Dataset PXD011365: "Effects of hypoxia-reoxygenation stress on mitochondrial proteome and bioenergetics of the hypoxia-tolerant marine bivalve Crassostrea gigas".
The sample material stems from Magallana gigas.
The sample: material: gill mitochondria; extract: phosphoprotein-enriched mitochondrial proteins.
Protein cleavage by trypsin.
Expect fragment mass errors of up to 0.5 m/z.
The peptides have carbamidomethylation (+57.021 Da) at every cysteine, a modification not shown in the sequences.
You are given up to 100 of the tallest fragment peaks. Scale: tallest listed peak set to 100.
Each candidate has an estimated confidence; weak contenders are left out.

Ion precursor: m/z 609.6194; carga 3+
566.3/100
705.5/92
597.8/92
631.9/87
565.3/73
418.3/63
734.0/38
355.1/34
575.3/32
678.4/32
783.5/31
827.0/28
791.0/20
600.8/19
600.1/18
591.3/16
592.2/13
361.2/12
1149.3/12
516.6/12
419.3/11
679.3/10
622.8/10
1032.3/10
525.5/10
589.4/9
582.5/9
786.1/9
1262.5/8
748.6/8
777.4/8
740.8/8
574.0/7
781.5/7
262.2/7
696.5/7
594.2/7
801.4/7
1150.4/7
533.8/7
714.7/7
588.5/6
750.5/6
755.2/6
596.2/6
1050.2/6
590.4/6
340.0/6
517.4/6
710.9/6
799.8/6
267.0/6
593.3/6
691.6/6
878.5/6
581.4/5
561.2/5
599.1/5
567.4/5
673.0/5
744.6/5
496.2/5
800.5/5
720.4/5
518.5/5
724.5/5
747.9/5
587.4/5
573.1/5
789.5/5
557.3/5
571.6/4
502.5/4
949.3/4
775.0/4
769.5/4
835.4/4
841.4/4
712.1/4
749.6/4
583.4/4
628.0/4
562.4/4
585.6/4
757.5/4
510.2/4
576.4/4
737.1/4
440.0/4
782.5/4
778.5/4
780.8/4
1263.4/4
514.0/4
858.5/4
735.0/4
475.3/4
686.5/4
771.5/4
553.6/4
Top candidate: MTEM[Oxidation]NYYTVLFGVSR
Confidence: 0.50
Other candidates: M[Oxidation]TEMNYYTVLFGVSR - 0.50
Too few site-determining ions to place the modification firmly.
Measured neutral mass: 1825.836 Da
What each peak is, taking the likeliest candidate: 566.3 = b(9)-H2O++, 705.5 = b(11)++, 631.9 = b(10)++, 565.3 = y(5), 418.3 = y(4), 734.0 = b(12)++, 575.3 = b(9)++, 678.4 = y(6), 783.5 = b(13)++, 827.0 = b(14)++, 361.2 = y(3), 1149.3 = b(9), 516.6 = b(8)-H2O++, 419.3 = y(4) M+1, 679.3 = y(6) M+1, 622.8 = b(10)-H2O++, 1032.3 = b(8)-H2O, 525.5 = b(8)++, 1262.5 = b(10), 777.4 = y(7), 262.2 = y(2), 1150.4 = b(9) M+1, 878.5 = y(8), 949.3 = b(7), 778.5 = y(7) M+1, 1263.4 = b(10) M+1